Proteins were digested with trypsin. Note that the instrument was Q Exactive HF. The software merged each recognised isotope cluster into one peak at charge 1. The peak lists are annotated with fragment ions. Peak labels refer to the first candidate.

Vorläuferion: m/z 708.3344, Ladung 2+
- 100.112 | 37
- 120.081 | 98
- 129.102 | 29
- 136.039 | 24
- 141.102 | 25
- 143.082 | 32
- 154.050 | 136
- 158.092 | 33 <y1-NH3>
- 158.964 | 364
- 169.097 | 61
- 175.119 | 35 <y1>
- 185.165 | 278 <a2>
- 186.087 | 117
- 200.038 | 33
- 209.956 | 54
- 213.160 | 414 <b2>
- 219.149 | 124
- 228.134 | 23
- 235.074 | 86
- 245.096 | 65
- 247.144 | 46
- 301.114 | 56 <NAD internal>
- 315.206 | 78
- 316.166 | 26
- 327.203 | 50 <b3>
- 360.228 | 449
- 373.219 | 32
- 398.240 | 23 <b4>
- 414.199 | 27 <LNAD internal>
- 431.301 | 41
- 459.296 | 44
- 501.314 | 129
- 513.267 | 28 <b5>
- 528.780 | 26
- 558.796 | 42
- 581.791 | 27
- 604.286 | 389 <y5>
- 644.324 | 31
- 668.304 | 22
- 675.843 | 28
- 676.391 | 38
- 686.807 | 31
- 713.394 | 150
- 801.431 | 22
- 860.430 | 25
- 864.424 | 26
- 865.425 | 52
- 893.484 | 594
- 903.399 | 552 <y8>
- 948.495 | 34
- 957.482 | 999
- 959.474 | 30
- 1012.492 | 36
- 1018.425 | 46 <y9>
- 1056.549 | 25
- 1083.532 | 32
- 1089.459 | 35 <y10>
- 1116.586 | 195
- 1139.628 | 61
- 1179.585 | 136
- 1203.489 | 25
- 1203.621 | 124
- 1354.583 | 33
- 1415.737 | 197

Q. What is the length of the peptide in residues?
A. A total of 13 residues.

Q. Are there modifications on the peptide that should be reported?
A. No, there is none to report.

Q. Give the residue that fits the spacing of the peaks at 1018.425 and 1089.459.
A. Observed 71.034, residue mass 71.037, matched to alanine (A).

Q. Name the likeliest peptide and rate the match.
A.
* VLNADPSDPMNSR | 99%

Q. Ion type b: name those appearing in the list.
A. b2, b3, b4 and b5.

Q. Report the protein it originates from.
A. Uncharacterized protein (NVIE_1457, A0A060HQ44), residues 62 to 74.

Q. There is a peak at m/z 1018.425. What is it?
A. The peak at m/z 1018.425 is y9: the last 9 residues (DPSDPMNSR), charge 1+.

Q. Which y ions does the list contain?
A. y1, y5, y8, y9 and y10.